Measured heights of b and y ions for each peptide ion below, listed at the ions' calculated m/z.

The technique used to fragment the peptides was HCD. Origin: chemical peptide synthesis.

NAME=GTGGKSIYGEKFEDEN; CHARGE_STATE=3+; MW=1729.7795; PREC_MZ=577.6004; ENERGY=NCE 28
m/z         Intensität  Zuordnung
-----------------------------------
133.061     100         y1
735.349     42          b14(2+)
601.330     37          b7
799.870     33          b15(2+)
786.862     22          y14(2+)
677.836     22          b13(2+)
159.076     20          b2
764.394     14          b8
950.458     13          b10
967.400     11          y8
401.214     6           b5
613.314     6           b12(2+)
488.246     6           b6
781.336     5           y6
821.415     4           b9
262.103     3           y2
377.130     3           y3
1130.464    2           y9
1078.553    2           b11
910.379     2           y7
653.241     2           y5
539.780     2           b11(2+)
273.119     1           b4
758.352     1           y13(2+)
382.701     1           b8(2+)
729.841     1           y12(2+)
484.204     1           y8(2+)
837.386     1           y15(2+)
1330.580    1           y11
1225.621    1           b12
506.173     1           y4
411.211     1           b9(2+)
216.098     1           b3

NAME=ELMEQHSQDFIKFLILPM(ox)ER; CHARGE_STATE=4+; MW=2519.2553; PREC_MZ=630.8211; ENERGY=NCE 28
m/z         Intensität  Zuordnung
-----------------------------------
548.250     100         y4
760.050     39          y18(3+)
274.628     31          y4(2+)
661.334     19          y5
243.134     15          b2
716.370     15          y17(3+)
774.418     13          y6
630.670     10          y15(3+)
331.171     6           y5(2+)
673.356     5           y16(3+)
887.502     4           y7
1034.570    4           y8
876.971     3           y14(2+)
451.197     3           y3
175.119     3           y1
581.836     3           y9(2+)
769.426     3           y12(2+)
797.745     2           y19(3+)
873.930     2           b14(2+)
945.501     2           y15(2+)
1358.604    2           b11
833.455     2           y13(2+)
711.913     2           y11(2+)
739.708     2           b18(3+)
304.162     2           y2
930.472     1           b15(2+)
638.378     1           y10(2+)

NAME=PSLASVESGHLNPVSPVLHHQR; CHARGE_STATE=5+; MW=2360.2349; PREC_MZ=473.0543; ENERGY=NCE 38
m/z         Intensität  Zuordnung
-----------------------------------
577.295     100         y4
690.379     89          y5
440.236     84          y3
185.092     73          b2
487.270     69          y8(2+)
443.754     56          y7(2+)
886.501     42          y7
298.176     39          b3
596.801     37          b12(2+)
456.245     34          b5
973.533     34          y8
789.448     32          y6
289.151     32          y4(2+)
369.213     31          b4
303.178     30          y2
175.119     30          y1
483.238     25          b10(2+)
345.693     23          y5(2+)
539.780     13          b11(2+)
585.331     13          y10(2+)
555.314     4           b6
1072.601    4           y9
220.622     4           y3(2+)
466.265     4           y12(3+)
536.804     3           y9(2+)
296.172     3           y7(3+)
1169.654    3           y10
965.469     2           b10
738.378     2           b15(2+)
511.951     2           y13(3+)
645.328     2           b13(2+)
325.182     2           y8(3+)
559.969     2           y15(3+)

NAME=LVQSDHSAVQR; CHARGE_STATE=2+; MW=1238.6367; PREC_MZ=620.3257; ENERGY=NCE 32
m/z         Intensität  Zuordnung
-----------------------------------
899.433     100         y8
514.249     98          y9(2+)
1027.492    80          y9
563.784     79          y10(2+)
697.374     76          y6
560.315     48          y5
213.160     39          b2
812.401     33          y7
341.218     23          b3
175.119     21          y1
473.283     18          y4
450.220     18          y8(2+)
349.191     15          y6(2+)
303.178     14          y2
680.336     11          b6
402.246     11          y3
543.277     7           b5
937.474     7           b9
406.704     7           y7(2+)
767.368     6           b7
1126.560    5           y10
1065.532    5           b10
838.405     5           b8
428.250     4           b4

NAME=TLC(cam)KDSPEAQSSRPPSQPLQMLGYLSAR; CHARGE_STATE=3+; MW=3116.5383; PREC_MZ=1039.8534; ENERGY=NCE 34
m/z         Intensität  Zuordnung
-----------------------------------
1207.118    100         y22(2+)
1250.634    78          y23(2+)
1308.148    58          y24(2+)
1040.510    36          b19(2+)
1094.071    30          y20(2+)
1372.195    20          y25(2+)
1248.677    20          y11
618.292     19          b5
994.523     19          y18(2+)
1058.552    18          y19(2+)
215.139     17          b2
175.119     16          y1
1657.873    15          y15
829.440     14          y15(2+)
705.324     13          b6
375.170     12          b3
1452.211    11          y26(2+)
910.482     11          y8
1158.592    10          y21(2+)
666.357     10          y6
1038.540    9           y9
951.007     9           y17(2+)
779.441     8           y7
446.272     4           y4
907.491     4           y16(2+)
1560.820    3           y14
935.442     3           b17(2+)
931.419     3           b8
503.265     3           b4
333.188     3           y3
1151.624    3           y10
1376.735    3           y12
609.336     3           y5
246.156     2           y2
1002.456    2           b9
730.844     2           b13(2+)
624.842     2           y11(2+)
780.914     2           y14(2+)
871.412     1           b16(2+)

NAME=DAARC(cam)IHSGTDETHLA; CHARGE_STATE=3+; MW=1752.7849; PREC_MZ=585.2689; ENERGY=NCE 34
m/z         Intensität  Zuordnung
-----------------------------------
592.759     100         b11(2+)
657.281     90          b12(2+)
707.804     90          b13(2+)
687.324     64          b6
412.695     59          b7(2+)
456.211     39          b8(2+)
203.139     39          y2
340.198     29          y3
824.383     27          b7
535.246     25          b10(2+)
574.240     25          b5
187.071     17          b2
484.722     16          b9(2+)
776.334     12          b14(2+)
930.416     12          y9
441.246     10          y4
414.210     9           b4
843.384     6           y8
258.108     5           b3
911.415     4           b8
534.241     4           y10(2+)
570.288     4           y5
287.624     4           b5(2+)
786.363     3           y7
1184.511    2           b11
784.368     2           y14(2+)
968.437     2           b9
422.196     2           y8(2+)
1313.554    1           b12
1067.475    1           y10

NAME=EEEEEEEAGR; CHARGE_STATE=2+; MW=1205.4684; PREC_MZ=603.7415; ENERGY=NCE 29
m/z         Intensität  Zuordnung
-----------------------------------
690.305     100         y6
561.263     85          y5
259.092     85          b2
948.391     68          y8
432.220     64          y4
819.348     60          y7
303.178     58          y3
232.140     43          y2
388.135     21          b3
175.119     4           y1
1077.433    3           y9

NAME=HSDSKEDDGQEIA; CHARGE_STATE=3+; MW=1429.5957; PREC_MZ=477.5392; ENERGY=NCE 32
m/z         Intensität  Zuordnung
-----------------------------------
614.739     100         b11(2+)
550.218     89          b10(2+)
225.098     71          b2
203.139     64          y2
486.189     54          b9(2+)
427.157     48          b4
340.125     42          b3
457.678     42          b8(2+)
400.164     37          b7(2+)
799.322     33          b7
914.349     13          b8
555.252     12          b5

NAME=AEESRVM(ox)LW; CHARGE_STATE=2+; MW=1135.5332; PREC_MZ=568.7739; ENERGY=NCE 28
m/z         Intensität  Zuordnung
-----------------------------------
205.097     100         y1
932.451     86          b8
936.461     85          y7
819.367     74          b7
201.087     54          b2
318.181     46          y2
807.418     34          y6
410.187     21          b7(2+)
672.331     16          b6
573.263     14          b5
466.729     9           b8(2+)
720.386     5           y5
465.217     5           y3
330.130     5           b3
533.255     4           y8(2+)
1065.503    4           y8
468.734     4           y7(2+)
336.669     2           b6(2+)

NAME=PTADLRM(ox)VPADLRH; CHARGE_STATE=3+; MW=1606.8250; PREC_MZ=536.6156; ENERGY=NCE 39
m/z         Intensität  Zuordnung
-----------------------------------
425.262     100         y3
156.077     37          y1
708.379     26          y6
199.108     14          b2
612.338     14          y10(2+)
385.172     9           b4
401.200     7           b7(2+)
755.893     6           y13(2+)
540.289     6           y4
611.326     6           y5
354.693     5           y6(2+)
705.370     4           y12(2+)
327.682     4           b6(2+)
807.447     4           y7
312.178     3           y2
270.145     2           b3
450.734     2           b8(2+)
801.392     2           b7
654.357     2           b6
669.851     2           y11(2+)
900.461     1           b8

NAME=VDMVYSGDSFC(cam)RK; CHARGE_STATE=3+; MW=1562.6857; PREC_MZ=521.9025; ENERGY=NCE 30
m/z         Intensität  Zuordnung
-----------------------------------
560.248     100         y9(2+)
956.425     52          y8
732.816     47          y12(2+)
1119.489    42          y9
675.302     36          y11(2+)
478.716     34          y8(2+)
609.782     32          y10(2+)
215.103     32          b2
346.143     30          b3
869.393     28          y7
697.345     25          y5
147.113     12          y1
435.200     11          y7(2+)
812.372     9           y6
349.176     8           y5(2+)
1218.557    7           y10
463.245     3           y3
406.690     2           y6(2+)

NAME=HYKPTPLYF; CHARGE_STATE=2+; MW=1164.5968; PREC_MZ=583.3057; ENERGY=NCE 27
m/z         Intensität  Zuordnung
-----------------------------------
500.766     100         b8(2+)
329.150     72          y2
837.462     56          b7
419.235     35          b7(2+)
301.130     27          b2
166.086     27          y1
1028.545    21          y8
865.482     21          y7
627.325     20          b5
539.286     18          y4
1000.525    14          b8
429.224     13          b3
737.387     8           y6

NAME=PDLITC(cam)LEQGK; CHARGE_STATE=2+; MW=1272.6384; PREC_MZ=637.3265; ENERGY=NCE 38
m/z         Intensität  Zuordnung
-----------------------------------
213.087     100         b2
326.171     59          b3
835.398     29          y7
147.113     28          y1
332.193     21          y3
461.235     14          y4
574.320     14          y5
948.482     14          y8
204.134     13          y2
734.350     11          y6

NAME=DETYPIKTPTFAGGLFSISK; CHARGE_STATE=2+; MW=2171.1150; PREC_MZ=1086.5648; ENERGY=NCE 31
m/z         Intensität  Zuordnung
-----------------------------------
1224.662    100         y12
832.475     84          y16(2+)
346.124     60          b3
1325.710    55          y13
234.145     41          y2
948.467     41          b8
434.261     30          y4
808.456     27          y8
245.077     26          b2
1453.805    22          y14
581.329     19          y5
739.862     19          b14(2+)
914.006     18          y17(2+)
606.241     17          b5
727.406     16          y14(2+)
964.530     16          y18(2+)
1663.942    16          y16
347.229     15          y3
509.188     13          b4
1029.051    12          y19(2+)
1026.562    11          y10
879.493     11          y9
147.113     10          y1
796.404     9           b15(2+)
751.435     7           y7
1478.716    4           b14
719.325     4           b6
1566.889    4           y15